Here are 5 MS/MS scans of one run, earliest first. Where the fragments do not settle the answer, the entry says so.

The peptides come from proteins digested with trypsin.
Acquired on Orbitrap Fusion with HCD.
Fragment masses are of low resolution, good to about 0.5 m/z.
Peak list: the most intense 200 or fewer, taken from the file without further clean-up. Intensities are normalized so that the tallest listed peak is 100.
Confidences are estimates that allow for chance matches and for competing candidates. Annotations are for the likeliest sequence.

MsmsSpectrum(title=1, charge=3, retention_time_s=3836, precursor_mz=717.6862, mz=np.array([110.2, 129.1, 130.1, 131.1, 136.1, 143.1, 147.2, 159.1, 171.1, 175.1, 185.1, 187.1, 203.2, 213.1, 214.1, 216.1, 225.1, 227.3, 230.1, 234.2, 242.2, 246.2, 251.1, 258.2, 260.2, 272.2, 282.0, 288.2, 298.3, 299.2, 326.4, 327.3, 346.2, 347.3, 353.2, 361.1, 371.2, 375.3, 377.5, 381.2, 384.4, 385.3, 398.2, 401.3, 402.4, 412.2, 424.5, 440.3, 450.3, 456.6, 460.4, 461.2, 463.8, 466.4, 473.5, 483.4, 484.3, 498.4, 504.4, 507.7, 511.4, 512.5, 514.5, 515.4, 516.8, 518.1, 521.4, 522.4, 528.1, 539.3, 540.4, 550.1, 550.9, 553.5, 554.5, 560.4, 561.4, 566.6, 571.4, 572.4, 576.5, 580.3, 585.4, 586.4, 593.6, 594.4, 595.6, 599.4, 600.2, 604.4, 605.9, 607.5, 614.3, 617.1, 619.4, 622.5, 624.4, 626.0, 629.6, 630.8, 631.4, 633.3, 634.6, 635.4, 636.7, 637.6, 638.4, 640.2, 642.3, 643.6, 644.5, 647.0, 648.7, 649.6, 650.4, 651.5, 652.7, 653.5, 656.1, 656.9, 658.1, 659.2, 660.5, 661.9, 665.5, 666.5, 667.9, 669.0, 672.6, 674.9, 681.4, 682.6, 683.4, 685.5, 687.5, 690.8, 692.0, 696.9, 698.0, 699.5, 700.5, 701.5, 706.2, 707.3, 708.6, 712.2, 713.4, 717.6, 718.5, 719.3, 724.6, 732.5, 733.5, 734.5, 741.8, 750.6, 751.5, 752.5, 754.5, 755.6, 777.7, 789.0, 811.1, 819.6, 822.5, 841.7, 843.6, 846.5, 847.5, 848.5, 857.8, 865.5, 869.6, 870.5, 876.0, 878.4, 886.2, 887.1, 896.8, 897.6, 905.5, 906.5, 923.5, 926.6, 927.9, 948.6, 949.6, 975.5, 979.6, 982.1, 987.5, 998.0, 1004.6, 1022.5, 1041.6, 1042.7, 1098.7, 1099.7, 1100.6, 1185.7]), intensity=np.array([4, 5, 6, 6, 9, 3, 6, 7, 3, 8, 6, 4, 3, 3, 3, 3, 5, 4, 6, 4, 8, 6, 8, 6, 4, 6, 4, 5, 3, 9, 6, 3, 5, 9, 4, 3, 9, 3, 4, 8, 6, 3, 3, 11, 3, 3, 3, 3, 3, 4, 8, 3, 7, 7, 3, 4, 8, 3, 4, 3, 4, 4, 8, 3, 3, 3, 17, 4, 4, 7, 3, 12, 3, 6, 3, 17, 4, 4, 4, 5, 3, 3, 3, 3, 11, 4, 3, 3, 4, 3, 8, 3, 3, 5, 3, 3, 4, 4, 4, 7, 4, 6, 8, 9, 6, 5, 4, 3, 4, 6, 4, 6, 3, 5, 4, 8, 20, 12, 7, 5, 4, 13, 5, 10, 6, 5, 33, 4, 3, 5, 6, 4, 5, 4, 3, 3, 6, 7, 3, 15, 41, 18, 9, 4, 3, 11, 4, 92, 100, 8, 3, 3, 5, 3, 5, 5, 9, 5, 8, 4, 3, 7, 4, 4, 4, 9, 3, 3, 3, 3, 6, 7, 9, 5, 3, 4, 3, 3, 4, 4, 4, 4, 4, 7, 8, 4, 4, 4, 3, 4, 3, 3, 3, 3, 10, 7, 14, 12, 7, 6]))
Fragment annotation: y3 401.3, y4 514.5, y5 651.5, y6 754.5, y7 869.6, y8 926.6, y9 1041.6, y9²⁺ 521.4, y10 1098.7, y10²⁺ 550.1, y11 1185.7, y11²⁺ 593.6, y14²⁺ 750.6, y17²⁺ 886.2, b3 381.2, b5 539.3, b7 751.5, b8 865.5, b14²⁺ 699.5, b16²⁺ 819.6, b17²⁺ 876.0, y3-NH3 384.4, b4-H2O 450.3, b7-H2O 733.5, b8-NH3 848.5, b9-H2O 948.6, imm(H) 110.2, y3 13C 402.4, y4 13C 515.4, b5 13C 540.4, b7-H2O 13C 734.5, b7 13C 752.5, y6 13C 755.6, y7 13C 870.5, y9 13C 1042.7, y10 13C 1099.7
Potential peptides:
1. WGHSAIVNTSGN[+0.9840]GDCHIILR, 0.90

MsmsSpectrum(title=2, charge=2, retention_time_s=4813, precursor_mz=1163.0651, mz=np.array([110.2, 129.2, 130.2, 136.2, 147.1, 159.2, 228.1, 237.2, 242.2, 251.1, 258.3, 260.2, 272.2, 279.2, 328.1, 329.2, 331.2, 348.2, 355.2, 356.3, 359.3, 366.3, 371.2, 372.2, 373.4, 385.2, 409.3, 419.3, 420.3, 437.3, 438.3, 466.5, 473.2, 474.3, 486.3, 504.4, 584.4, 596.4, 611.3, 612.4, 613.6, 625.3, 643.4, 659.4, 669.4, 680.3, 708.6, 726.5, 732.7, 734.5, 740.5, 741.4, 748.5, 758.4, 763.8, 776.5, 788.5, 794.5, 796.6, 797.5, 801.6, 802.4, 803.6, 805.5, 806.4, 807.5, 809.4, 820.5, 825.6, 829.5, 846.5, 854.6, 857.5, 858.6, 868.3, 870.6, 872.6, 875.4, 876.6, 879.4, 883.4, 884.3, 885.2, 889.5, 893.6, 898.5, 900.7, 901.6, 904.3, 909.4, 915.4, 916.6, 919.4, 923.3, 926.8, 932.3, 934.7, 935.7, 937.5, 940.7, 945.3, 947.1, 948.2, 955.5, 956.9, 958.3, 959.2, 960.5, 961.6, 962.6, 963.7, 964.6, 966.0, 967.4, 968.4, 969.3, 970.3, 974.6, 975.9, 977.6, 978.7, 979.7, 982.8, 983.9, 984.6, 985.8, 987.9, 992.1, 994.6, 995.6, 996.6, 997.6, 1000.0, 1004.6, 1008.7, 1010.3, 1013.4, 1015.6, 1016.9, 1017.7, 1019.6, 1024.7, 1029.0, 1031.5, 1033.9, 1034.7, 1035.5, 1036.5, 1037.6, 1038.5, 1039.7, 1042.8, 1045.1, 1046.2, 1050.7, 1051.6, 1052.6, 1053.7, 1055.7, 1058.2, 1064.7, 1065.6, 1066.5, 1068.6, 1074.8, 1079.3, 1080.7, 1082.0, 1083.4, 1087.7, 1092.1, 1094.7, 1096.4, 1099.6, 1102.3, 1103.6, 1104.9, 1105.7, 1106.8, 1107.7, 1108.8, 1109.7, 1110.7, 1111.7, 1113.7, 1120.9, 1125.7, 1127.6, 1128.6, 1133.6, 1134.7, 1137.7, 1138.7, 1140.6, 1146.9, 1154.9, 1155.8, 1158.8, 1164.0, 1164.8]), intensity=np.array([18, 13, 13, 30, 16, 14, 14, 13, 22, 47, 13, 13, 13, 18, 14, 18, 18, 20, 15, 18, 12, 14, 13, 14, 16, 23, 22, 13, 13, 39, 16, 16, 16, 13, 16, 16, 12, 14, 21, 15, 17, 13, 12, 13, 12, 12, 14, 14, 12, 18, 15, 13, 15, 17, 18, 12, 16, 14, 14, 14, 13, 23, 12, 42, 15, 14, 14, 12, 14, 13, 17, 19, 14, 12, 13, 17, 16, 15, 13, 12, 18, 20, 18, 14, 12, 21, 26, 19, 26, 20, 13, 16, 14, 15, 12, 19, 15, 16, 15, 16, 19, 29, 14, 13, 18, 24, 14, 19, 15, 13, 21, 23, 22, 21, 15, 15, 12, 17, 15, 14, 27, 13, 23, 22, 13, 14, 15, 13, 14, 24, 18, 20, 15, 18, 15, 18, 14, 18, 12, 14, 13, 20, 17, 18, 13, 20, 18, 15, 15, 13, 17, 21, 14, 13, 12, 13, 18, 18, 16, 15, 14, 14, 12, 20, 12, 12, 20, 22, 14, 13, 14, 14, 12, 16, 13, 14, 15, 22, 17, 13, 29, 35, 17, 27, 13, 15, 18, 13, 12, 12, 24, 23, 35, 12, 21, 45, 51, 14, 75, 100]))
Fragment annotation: y2 272.2, y3 359.3, y5 611.3, y6 740.5, y7 797.5, y8 898.5, y9 995.6, y10 1052.6, y11 1109.7, b2 242.2, b8 982.8, b6-NH3 708.6, b9-H2O 1051.6, a7 825.6, imm(H) 110.2, y9 13C 996.6, y11 13C 1110.7
Potential peptides:
1. QLLQELQESFGGPTGEHN(deam)SPR, 0.50
2. QLLQELQESFGGPTGEHNSPR picked at isotope +1, 0.10

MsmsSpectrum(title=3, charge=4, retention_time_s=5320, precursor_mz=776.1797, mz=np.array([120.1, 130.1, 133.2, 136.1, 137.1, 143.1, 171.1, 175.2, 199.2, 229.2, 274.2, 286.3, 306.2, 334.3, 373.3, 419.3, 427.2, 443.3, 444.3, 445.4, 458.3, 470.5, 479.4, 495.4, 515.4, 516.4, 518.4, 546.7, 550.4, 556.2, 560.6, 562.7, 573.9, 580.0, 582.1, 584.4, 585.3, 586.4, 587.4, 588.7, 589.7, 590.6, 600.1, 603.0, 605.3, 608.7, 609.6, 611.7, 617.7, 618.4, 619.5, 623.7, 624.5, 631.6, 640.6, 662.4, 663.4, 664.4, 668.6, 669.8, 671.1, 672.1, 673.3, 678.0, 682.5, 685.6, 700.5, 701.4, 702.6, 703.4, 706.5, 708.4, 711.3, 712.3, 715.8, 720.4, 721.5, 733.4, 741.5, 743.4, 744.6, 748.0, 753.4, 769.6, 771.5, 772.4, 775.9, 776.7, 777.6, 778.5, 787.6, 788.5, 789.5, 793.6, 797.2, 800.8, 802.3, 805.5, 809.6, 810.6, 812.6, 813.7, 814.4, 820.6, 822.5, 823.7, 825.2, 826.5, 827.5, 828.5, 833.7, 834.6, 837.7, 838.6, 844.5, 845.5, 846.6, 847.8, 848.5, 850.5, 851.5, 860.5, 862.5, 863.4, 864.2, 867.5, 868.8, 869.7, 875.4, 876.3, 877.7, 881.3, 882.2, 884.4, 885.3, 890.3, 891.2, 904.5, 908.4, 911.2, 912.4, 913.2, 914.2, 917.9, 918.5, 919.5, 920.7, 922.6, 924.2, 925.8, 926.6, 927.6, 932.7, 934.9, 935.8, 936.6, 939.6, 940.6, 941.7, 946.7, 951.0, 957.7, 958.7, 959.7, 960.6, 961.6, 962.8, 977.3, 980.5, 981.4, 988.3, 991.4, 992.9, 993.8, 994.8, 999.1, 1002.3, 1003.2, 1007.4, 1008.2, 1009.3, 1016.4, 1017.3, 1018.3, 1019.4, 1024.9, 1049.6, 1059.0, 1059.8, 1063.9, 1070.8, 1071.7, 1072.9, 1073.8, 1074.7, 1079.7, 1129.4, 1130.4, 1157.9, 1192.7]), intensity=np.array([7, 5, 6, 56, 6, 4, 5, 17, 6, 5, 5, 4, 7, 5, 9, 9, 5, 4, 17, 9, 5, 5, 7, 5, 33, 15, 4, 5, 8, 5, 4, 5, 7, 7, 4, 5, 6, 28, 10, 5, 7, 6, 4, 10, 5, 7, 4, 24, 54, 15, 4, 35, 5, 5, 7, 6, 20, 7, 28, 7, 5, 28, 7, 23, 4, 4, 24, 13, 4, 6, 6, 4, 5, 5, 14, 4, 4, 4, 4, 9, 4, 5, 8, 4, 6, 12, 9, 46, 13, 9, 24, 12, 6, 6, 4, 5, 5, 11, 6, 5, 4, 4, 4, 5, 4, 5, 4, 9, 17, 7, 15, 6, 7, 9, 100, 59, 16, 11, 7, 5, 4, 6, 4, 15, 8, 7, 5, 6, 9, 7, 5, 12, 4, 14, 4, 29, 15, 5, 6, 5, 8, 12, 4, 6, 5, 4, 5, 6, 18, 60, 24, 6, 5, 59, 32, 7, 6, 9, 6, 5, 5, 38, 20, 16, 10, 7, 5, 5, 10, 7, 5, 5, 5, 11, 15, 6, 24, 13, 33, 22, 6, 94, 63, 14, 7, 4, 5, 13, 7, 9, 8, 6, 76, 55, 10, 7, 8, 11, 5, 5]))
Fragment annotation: y1 175.2, y2 274.2, y3 373.3, y4 444.3, y5 515.4, y6 586.4, y7 700.5, y8 787.6, y9 844.5, y10 957.7, y11 1070.8, y17²⁺ 881.3, b4 419.3, b5 550.4, b6 663.4, b18²⁺ 1016.4, b19²⁺ 1072.9, y9-NH3 827.5, y10-NH3 940.6, imm(Y) 136.1, y6 13C 587.4, b6 13C 664.4, y7 13C 701.4, y8 13C 788.5, y9-NH3 13C 828.5, y9 13C 845.5, y10-NH3 13C 941.7, y10 13C 958.7
Potential peptides:
1. IPAHMIIIASHR(cit)PDITTYLLGSNAAAVVR, 0.20
2. IPAHMIIIASHRPDITTYLLGSNAAAVVR picked at isotope +1, 0.15
3. IPAHMIIIASHRPDITTYLLGSN(deam)AAAVVR, 0.10

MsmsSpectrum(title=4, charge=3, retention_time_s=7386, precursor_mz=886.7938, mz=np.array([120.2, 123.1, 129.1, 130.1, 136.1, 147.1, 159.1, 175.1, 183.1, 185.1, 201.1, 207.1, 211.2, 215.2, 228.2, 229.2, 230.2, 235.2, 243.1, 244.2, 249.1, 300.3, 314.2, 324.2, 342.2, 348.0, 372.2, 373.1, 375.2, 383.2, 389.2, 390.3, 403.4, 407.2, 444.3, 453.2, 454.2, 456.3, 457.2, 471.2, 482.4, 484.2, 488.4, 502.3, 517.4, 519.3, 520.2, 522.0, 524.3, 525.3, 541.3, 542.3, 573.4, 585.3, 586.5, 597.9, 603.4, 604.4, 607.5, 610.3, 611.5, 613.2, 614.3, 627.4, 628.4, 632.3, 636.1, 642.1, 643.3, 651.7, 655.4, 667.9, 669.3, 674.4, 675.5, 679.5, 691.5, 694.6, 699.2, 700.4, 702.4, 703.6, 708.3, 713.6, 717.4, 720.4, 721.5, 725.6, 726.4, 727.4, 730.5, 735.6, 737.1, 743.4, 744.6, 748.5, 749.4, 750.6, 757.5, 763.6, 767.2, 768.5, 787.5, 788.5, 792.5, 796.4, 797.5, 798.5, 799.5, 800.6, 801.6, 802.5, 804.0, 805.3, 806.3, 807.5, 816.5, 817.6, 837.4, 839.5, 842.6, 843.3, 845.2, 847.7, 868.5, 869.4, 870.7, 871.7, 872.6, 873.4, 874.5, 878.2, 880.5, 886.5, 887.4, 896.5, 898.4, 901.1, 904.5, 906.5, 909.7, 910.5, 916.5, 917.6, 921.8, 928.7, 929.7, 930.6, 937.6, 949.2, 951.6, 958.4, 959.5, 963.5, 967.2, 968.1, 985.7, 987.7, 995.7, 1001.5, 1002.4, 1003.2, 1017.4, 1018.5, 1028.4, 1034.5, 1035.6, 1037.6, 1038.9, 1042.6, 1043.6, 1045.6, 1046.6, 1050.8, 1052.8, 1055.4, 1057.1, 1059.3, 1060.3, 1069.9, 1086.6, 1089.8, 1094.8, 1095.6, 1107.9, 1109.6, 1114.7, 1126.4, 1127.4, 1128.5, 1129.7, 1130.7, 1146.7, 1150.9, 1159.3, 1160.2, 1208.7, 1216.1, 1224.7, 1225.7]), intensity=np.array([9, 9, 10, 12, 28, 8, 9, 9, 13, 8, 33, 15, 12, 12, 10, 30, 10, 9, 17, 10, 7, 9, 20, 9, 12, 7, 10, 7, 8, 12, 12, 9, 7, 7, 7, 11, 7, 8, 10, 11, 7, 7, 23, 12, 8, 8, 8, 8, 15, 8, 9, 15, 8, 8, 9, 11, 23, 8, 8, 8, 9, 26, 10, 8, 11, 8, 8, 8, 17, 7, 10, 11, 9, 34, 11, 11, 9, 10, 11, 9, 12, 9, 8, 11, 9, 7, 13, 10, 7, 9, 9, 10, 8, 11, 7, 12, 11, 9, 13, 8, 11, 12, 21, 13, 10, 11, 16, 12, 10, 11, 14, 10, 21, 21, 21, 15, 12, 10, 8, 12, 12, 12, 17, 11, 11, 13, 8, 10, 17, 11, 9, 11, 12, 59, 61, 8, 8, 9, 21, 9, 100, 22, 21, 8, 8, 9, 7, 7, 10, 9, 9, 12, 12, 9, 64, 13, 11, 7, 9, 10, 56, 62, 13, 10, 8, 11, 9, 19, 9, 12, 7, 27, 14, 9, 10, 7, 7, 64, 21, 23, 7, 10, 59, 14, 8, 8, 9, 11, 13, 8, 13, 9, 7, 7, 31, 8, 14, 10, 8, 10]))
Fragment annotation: y1 175.1, y3 389.2, y4 488.4, y5 603.4, y6 674.4, y7 787.5, y8 916.5, y9 1045.6, y10 1208.7, y14²⁺ 845.2, y15²⁺ 909.7, y16²⁺ 967.2, y17²⁺ 1002.4, y18²⁺ 1059.3, y19²⁺ 1094.8, y20²⁺ 1159.3, b2 229.2, b3 342.2, b4 471.2, b5 542.3, b6 655.4, b2-H2O 211.2, b3-H2O 324.2, b10-NH3 1109.6, a2 201.1, imm(Y) 136.1, y5 13C 604.4, y6 13C 675.5, y7 13C 788.5, y8 13C 917.6, y9 13C 1046.6
Potential peptides:
1. EVLEALAN(deam)ERNPLYEEIADVTIR, 0.75
2. EVLEALANERN(deam)PLYEEIADVTIR, 0.20

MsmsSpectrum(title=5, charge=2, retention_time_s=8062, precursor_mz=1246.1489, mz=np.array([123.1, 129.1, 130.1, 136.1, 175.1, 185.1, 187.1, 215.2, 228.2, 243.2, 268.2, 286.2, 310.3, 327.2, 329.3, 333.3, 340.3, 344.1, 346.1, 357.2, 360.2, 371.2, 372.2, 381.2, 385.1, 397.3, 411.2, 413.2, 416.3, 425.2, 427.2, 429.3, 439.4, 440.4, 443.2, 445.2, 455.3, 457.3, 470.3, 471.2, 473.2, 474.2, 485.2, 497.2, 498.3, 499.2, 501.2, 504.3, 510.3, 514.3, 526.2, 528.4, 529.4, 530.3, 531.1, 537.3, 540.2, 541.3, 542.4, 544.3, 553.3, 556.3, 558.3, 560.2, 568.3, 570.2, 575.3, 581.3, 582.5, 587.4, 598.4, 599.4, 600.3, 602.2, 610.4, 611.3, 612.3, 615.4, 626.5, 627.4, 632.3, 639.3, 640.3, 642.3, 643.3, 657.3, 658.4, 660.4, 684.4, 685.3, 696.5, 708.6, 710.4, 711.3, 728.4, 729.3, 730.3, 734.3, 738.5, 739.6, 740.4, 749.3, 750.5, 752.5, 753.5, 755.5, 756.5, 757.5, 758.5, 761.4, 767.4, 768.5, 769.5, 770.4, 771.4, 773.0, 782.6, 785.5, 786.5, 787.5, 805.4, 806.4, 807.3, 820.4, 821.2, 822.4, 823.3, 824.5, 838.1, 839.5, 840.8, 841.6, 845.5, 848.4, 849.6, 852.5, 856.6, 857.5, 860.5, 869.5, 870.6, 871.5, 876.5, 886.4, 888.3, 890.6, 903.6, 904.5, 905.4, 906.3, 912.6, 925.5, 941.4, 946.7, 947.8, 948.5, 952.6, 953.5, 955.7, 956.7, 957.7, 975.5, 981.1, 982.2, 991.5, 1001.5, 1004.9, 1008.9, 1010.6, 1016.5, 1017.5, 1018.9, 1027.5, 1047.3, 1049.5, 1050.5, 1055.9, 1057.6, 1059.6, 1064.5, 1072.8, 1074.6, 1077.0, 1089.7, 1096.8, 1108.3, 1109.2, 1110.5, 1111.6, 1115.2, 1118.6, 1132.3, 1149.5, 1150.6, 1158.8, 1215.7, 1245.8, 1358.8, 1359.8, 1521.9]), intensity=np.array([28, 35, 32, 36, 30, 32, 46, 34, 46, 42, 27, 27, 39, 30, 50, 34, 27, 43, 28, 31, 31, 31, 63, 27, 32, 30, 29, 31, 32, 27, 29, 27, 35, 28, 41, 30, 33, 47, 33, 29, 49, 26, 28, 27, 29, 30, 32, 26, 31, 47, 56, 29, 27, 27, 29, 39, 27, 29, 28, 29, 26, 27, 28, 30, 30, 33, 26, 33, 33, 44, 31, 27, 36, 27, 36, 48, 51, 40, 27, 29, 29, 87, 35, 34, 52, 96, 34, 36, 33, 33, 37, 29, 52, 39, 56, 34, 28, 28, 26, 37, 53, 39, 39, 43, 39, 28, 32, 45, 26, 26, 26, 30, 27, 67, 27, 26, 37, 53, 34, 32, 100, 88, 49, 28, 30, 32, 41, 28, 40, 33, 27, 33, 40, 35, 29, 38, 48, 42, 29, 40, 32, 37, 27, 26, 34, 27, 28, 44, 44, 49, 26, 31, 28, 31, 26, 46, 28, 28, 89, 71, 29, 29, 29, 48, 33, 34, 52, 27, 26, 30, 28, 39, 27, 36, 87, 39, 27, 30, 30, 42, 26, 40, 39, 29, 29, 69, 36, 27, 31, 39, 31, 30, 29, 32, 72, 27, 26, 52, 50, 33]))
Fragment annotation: y1 175.1, y3 333.3, y5 537.3, y6 684.4, y7 785.5, y8 948.5, y9 1049.5, y12 1358.8, y13 1521.9, y13²⁺ 761.4, b2 185.1, b3 286.2, b5 528.4, b6 657.3, b7 770.4, y7-H2O 767.4, b3-H2O 268.2, b4-H2O 381.2, b6-H2O 639.3, b9-NH3 952.6, imm(Y) 136.1, b6-H2O 13C 640.3, b6 13C 658.4, b7 13C 771.4, y7 13C 786.5, y9 13C 1050.5, y12 13C 1359.8
Potential peptides:
1. AITIEELAQYPLVTYTFGFTGR picked at isotope +1, 0.98
Calculated monoisotopic mass: 2489.2842 Da | Stretches of unproven order: A1-I2, I4-E5, A8-Q9, P11-V13, G18-F19, T20-G21